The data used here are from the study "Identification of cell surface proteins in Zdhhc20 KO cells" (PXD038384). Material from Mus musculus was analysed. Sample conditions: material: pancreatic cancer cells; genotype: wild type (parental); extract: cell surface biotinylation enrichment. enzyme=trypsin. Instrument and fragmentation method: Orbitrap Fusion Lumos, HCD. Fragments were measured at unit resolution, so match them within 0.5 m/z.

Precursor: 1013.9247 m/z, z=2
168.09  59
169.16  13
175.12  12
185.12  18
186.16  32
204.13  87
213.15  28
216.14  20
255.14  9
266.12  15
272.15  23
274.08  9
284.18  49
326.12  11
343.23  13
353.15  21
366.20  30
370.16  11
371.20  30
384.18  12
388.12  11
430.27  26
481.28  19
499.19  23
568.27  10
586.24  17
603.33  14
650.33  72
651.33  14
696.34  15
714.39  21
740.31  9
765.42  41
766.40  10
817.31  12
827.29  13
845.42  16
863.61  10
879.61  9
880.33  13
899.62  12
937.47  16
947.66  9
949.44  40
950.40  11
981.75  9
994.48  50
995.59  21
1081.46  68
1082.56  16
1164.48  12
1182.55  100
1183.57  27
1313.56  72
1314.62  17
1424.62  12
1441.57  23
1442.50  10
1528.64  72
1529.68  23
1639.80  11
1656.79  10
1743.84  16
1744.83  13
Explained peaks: 175.12 [y1] | 185.12 [a2] | 213.15 [b2] | 255.14 [y2-NH3] | 266.12 [b3-H2O] | 272.15 [y2] | 284.18 [b3] | 326.12 [y3-NH3] | 343.23 [y3] | 353.15 [b4-H2O] | 371.20 [b4] | 430.27 [y4] | 481.28 [b5-H2O] | 499.19 [b5] | 568.27 [b6-H2O] | 586.24 [b6] | 650.33 [y6] | 651.33 [y6 13C] | 696.34 [b7-H2O] | 714.39 [b7] | 765.42 [y7] | 766.40 [y7 13C] | 817.31 [a8] | 827.29 [b8-H2O] | 845.42 [b8] | 880.33 [y8] | 937.47 [y9] | 994.48 [y10] | 995.59 [y10 13C] | 1081.46 [y11] | 1082.56 [y11 13C] | 1164.48 [y12-H2O] | 1182.55 [y12] | 1183.57 [y12 13C] | 1313.56 [y13] | 1314.62 [y13 13C] | 1424.62 [y14-NH3] | 1441.57 [y14] | 1442.50 [y14 13C] | 1528.64 [y15] | 1529.68 [y15 13C] | 1656.79 [y16] | 1743.84 [y17] | 1744.83 [y17 13C]
Best hit: DPASQSQMTSGGDDGYSAPR
Assignment confidence: near certain
Modified residues: none
Molecular formula: C80H123N25O35S
Calculated mass: 2025.8334 Da
Mass error: +0.7 ppm
Bond coverage: 17 of 19
Protein match: Discoidin, CUB and LCCL domain-containing protein 1 (Dcbld1, Q9D4J3)
Location: 469-488
Taxon: Mus musculus
Order not fixed by the main ion series: D1-P2, G15-Y16